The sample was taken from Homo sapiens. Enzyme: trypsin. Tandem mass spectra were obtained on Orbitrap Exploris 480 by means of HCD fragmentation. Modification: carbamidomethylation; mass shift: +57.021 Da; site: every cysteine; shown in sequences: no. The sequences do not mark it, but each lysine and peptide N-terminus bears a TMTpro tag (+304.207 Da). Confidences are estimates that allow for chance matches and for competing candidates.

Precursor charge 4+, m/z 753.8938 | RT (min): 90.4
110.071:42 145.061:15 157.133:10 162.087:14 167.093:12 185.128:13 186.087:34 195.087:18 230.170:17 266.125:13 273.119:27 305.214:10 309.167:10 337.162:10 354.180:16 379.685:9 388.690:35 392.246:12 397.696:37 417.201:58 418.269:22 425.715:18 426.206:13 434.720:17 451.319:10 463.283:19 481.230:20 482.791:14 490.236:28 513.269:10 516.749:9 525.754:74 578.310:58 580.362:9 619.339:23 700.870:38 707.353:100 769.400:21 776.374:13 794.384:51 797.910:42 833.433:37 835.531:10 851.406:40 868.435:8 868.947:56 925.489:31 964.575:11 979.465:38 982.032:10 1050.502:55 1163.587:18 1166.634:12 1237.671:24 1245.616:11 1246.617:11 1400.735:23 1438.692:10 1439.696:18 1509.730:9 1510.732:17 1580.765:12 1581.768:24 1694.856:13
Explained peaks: 451.319 = y1 +K; 580.362 = y2 +E; 835.531 = y4 +VR; 418.269 = y4²⁺; 964.575 = y5 +E; 482.791 = y5²⁺; 1166.634 = y7 +SD; 1237.671 = y8 +A; 619.339 = y8²⁺; 1400.735 = y9 +Y; 700.870 = y9²⁺; 769.400 = y10²⁺ +H; 513.269 = y10³⁺; 797.910 = y11²⁺ +G; 833.433 = y12²⁺ +A; 868.947 = y13²⁺ +A; 925.489 = y14²⁺ +L; 982.032 = y15²⁺ +L; 392.246 = b1 +S; 463.283 = b2 +A; 578.310 = b3 +D; 707.353 = b4 +E; 794.384 = b5 +S; 851.406 = b6 +G; 979.465 = b7 +Q; 1050.502 = b8 +A; 1163.587 = b9 +L; 776.374 = b5-H2O; 145.061 = internal SG; 157.133 = internal AL-CO; 167.093 = internal GH-CO; 185.128 = internal AL; 186.087 = internal GQ; 195.087 = internal GH; 266.125 = internal AGH; 273.119 = internal SGQ; 337.162 = internal AAGH; 110.071 = H immonium; 305.214 = whole tag
Ranked matches:
1) SADESGQALLAAGHYASDEVREK: near certain
Modifications: only the fixed ones
Molecular formula: C116[13C]14H208N32[15N]4O45
Calculated mass: 3011.5445 Da
Error: +0.5 ppm
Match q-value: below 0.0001
Neutral mass: 3011.546 Da